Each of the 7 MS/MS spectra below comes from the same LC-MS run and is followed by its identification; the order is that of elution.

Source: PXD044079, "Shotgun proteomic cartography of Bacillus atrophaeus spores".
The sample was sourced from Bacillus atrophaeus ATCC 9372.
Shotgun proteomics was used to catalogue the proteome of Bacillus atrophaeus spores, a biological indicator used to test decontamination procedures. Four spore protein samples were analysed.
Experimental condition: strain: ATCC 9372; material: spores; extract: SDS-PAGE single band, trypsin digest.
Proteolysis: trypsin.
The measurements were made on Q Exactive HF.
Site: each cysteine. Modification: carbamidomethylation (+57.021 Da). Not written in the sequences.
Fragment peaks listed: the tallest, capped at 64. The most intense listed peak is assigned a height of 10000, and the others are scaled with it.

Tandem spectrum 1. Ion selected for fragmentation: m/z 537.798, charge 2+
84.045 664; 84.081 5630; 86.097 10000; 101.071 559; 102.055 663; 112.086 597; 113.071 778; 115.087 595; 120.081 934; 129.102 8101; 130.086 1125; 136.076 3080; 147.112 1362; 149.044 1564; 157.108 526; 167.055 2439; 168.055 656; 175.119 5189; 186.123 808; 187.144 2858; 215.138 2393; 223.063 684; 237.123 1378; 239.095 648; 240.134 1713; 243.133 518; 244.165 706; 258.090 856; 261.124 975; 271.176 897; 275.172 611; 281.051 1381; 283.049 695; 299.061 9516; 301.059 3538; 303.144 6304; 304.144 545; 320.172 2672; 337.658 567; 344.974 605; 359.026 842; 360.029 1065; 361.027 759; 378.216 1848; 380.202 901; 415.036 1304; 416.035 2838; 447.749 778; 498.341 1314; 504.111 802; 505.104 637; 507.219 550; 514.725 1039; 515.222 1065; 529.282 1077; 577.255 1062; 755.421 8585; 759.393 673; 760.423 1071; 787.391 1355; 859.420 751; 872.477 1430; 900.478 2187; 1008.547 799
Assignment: YRPCPLLR [99%]
Modifications: only the fixed ones; Measured neutral mass: 1073.581 Da; Residues the ladder does not order: Y1-R2, P3-C4
Peak identities: L/I immonium 86.097; y6 755.421; b2-NH3 303.144; y1 175.119; Y immonium 136.076; b2 320.172; b7 900.478; y6²⁺ 378.216; a7 872.477; b6 787.391; y4 498.341; prec-NH3²⁺ 529.282; b4 577.255; y2-NH3 271.176; y7-NH3²⁺ 447.749; a6 759.393; R-NH3 immonium 112.086; b5²⁺ 337.658; y1-H2O 157.108

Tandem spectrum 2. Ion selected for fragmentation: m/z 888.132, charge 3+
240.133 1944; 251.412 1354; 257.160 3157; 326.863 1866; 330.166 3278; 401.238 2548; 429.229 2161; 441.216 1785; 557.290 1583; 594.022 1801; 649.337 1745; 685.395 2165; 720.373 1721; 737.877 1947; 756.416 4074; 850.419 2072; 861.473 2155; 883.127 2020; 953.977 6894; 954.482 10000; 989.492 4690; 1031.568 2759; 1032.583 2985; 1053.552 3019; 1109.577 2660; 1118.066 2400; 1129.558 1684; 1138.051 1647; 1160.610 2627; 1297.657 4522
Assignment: ITDVQKAPNGQNVHEGLVESGTLQK [90%]
Modifications: none; Measured neutral mass: 2661.374 Da; Residues the ladder does not order: I1-D3, P8-V13, G16-L17, V18-T22, L23-K25
Peak identities: y18²⁺+i 954.482; y18²⁺ 953.977; y19²⁺ 989.492; y12 1297.657; b7 756.416; b3 330.166; y2-H2O 257.160; y20²⁺ 1053.552; y10 1031.568; y11 1160.610; a4 401.238; b6 685.395; b4 429.229; y8 861.473; y12²⁺ 649.337; b22-NH3²⁺ 1129.558; b22²⁺ 1138.051; b5 557.290

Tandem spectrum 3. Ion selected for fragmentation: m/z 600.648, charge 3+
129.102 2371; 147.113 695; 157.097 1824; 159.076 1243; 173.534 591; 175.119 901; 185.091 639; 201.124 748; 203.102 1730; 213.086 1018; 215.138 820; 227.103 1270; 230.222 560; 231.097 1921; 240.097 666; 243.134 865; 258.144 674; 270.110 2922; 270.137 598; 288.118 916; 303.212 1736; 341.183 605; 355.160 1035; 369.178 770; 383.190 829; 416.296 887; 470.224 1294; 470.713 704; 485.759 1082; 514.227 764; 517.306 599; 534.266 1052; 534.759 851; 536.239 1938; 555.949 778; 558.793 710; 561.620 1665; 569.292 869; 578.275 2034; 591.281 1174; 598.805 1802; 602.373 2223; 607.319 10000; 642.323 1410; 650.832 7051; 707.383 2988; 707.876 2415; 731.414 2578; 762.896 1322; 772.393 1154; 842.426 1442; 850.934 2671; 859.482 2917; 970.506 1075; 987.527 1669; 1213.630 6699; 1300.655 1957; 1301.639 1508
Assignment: VGTELSPEQQEWIRK [99%]
Modifications: none; Measured neutral mass: 1798.922 Da; Residues the ladder does not order: none
Peak identities: y9²⁺ 607.319; y10²⁺ 650.832; y9 1213.630; y11²⁺ 707.383; internal GTE-H2O 270.110; y6 859.482; y14²⁺ 850.934; y5 731.414; a2 129.102; y4 602.373; y10 1300.655; internal TE 231.097; b2 157.097; y9-NH3²⁺ 598.805; y2 303.212; internal TE-CO 203.102; y7 987.527; y14-NH3²⁺ 842.426; y10-NH3²⁺ 642.323; y12-H2O²⁺ 762.896; internal PE 227.103; internal GT 159.076; y7-NH3²⁺ 485.759; y7-NH3 970.506; internal PEQ 355.160; internal TE-H2O 213.086; internal GTE 288.118; y3 416.296; b6-H2O 569.292; internal EL 243.134; internal EL-CO 215.138; b4-H2O 369.178; internal LS 201.124; y8²⁺ 558.793; y1 147.113; b3 258.144; internal SP 185.091

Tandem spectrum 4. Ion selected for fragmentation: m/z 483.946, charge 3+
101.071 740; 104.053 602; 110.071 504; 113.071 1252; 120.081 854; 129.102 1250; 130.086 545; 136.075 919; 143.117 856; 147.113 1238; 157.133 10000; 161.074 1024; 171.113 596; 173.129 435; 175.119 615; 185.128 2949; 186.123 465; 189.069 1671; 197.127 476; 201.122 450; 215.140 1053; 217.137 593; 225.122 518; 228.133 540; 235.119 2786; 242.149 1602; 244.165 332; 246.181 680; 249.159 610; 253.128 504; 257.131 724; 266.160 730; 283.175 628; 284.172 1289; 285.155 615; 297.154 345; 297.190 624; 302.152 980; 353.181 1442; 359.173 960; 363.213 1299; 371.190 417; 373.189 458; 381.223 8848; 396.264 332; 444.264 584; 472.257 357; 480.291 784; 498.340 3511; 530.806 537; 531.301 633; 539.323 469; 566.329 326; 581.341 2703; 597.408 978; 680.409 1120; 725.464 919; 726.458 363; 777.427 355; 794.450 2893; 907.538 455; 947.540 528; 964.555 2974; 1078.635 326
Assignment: ALGMIGINVTVPHK [99%]
Modifications: none; Measured neutral mass: 1448.816 Da; Residues the ladder does not order: A1-L2
Peak identities: a2 157.133; y3 381.223; y9 964.555; b2 185.128; y7 794.450; internal PH 235.119; y5 581.341; internal GM 189.069; b3 242.149; y3-H2O 363.213; y2 284.172; y1-H2O 129.102; y1 147.113; y6 680.409; internal GM-CO 161.074; internal LGM 302.152; internal GMIG 359.173; internal LG-CO 143.117; y4 480.291; y2-H2O 266.160; internal GIN 285.155; M immonium 104.053; internal LG 171.113; y1-NH3 130.086; internal IN 228.133; y10-NH3²⁺ 530.806; H immonium 110.071; internal VP 197.127; y10²⁺ 539.323; b4 373.189; y8 907.538; internal VT 201.122; internal VT-CO 173.129; y7-NH3 777.427
Probably co-isolated: ELQVPLIR/2 at m/z 484.30, with y1 175.119; b3 371.190; y4 498.340; y5 597.408; y6 725.464

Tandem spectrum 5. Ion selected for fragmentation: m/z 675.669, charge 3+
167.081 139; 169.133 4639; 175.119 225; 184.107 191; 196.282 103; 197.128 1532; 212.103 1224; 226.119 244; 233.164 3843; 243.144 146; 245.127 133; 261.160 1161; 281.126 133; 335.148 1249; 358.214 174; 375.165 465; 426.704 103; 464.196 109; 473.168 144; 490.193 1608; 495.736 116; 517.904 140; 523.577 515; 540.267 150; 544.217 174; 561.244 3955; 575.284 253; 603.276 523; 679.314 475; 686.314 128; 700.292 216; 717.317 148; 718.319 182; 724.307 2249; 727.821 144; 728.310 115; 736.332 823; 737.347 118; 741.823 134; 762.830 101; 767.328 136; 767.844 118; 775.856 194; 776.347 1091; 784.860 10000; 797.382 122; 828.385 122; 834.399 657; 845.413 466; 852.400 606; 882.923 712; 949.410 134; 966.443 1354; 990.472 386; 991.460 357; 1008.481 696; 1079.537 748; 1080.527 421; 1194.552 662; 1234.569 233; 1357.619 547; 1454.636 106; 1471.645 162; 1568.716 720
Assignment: LFPVPNYDINKYPECR [99%]
Modifications: only the fixed ones; Measured neutral mass: 2023.985 Da; Residues the ladder does not order: L1-F2
Peak identities: y12²⁺ 784.860; internal PV-CO 169.133; y4 561.244; a2 233.164; y5 724.307; internal PNYD 490.193; internal PV 197.128; y7 966.443; y2 335.148; internal PN 212.103; b2 261.160; y12-NH3²⁺ 776.347; y11²⁺ 736.332; y8 1079.537; y12 1568.716; y14²⁺ 882.923; y9 1194.552; y13²⁺ 834.399; y6 852.400; y10 1357.619; internal PNYDI 603.276; y10²⁺ 679.314; internal PNY 375.165; y1 175.119; y12-H2O²⁺ 775.856; internal PN-CO 184.107; b3 358.214; y4-NH3 544.217; y11 1471.645; y8²⁺ 540.267; internal PNYDIN 717.317; internal NK 243.144; y11-NH3²⁺ 727.821; y7-NH3 949.410; y4²⁺ 281.126; internal FP 245.127; internal PVPNYD 686.314; y3 464.196; y11-NH3 1454.636; y6²⁺ 426.704

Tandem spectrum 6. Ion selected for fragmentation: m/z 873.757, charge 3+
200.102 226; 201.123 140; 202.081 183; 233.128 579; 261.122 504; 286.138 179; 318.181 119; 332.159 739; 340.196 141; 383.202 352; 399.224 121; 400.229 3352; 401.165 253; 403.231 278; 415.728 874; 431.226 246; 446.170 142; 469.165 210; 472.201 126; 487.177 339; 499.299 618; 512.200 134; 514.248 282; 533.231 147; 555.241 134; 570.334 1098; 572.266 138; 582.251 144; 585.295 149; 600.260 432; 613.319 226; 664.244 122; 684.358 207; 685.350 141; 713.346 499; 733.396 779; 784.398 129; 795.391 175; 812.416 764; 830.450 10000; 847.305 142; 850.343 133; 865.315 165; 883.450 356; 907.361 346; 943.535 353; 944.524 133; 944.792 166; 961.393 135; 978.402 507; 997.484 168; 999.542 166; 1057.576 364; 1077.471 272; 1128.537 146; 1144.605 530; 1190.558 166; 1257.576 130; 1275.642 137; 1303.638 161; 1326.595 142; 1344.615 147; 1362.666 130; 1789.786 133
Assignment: AQDGDILVAGGMESMSNIPYAVPAGR [99%]
Modifications: none; Measured neutral mass: 2618.249 Da; Residues the ladder does not order: A1-Q2, D3-D5, P23-R26
Peak identities: y8 830.450; y4 400.229; y6 570.334; y8²⁺ 415.728; y7 733.396; b8 812.416; internal PYA 332.159; y5 499.299; internal PY-CO 233.128; y11 1144.605; internal PY 261.122; b7 713.346; b6 600.260; y10 1057.576; b9 883.450; y9 943.535; y4-NH3 383.202; b5 487.177; internal DGDI 401.165; internal PYAV 431.226; b2 200.102; b5-H2O 469.165; internal SN 202.081; internal GDI 286.138; b8-NH3 795.391; b11 997.484; b14 1344.615; b12 1128.537; b6-H2O 582.251; b14-H2O 1326.595; a7 685.350; a6 572.266; y12 1275.642; b18 1789.786; b13 1257.576; y13 1362.666; internal GDIL 399.224

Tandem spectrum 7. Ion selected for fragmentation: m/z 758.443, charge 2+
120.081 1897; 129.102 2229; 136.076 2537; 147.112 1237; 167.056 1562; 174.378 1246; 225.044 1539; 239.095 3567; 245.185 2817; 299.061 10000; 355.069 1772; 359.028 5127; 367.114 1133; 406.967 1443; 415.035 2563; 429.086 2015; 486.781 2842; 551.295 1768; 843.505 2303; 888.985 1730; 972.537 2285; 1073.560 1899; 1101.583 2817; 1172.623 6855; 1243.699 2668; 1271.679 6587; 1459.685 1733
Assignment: FRLVEVVEEAVII [90%]
Modifications: none; Measured neutral mass: 1514.871 Da; Residues the ladder does not order: F1-V7
Peak identities: b10 1172.623; b11 1271.679; b8²⁺ 486.781; y2 245.185; b9 1101.583; a11 1243.699; b7 843.505; b8 972.537; F immonium 120.081; b9²⁺ 551.295